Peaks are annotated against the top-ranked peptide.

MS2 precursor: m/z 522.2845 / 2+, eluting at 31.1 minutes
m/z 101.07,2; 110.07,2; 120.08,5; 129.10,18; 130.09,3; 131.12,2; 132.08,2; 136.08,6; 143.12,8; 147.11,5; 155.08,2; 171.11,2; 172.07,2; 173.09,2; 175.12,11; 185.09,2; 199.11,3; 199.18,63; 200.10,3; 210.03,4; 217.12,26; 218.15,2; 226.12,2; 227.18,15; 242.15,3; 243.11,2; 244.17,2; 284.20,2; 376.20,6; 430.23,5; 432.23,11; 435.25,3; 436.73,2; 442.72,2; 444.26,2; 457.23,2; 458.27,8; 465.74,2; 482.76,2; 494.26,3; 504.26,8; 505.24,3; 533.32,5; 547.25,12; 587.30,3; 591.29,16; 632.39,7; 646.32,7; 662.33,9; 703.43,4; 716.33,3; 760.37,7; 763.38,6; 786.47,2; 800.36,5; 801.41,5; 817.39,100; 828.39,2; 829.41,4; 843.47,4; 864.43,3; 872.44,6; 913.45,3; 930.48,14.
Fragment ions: 175.12 -> y1 | 432.23 -> y3 | 547.25 -> y4 | 646.32 -> y5 | 760.37 -> y6 | 817.39 -> y7 | 930.48 -> y8 | 465.74 -> y8 2+ | 227.18 -> b2 | 284.20 -> b3 | 800.36 -> y7-NH3 | 913.45 -> y8-NH3 | 457.23 -> y8-NH3 2+ | 199.18 -> a2 | 143.12 -> int IG-CO | 171.11 -> int IG | 172.07 -> int GN | 101.07 -> Imm-Q
Possible identities:
* IIGNVDQER: 0.99
Formula: C43H74N14O16; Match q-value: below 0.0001; Residues whose order the peaks leave open: Q7-E8
Probably mixed in: KLGAYVATTASQSNR [z=3] - 376.20 -> y3 | 504.26 -> y4 | 533.32 -> b5 | 591.29 -> y5 | 632.39 -> b6 | 662.33 -> y6 | 763.38 -> y7 | 864.43 -> y8

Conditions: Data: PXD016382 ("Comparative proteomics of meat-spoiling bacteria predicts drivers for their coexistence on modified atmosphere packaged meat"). Experimental condition: material: bacterial cells; medium: meat simulation medium; time: exponential growth phase. Protease for the digest: trypsin. Fragmentation by HCD; spectra measured on Q Exactive HF-X.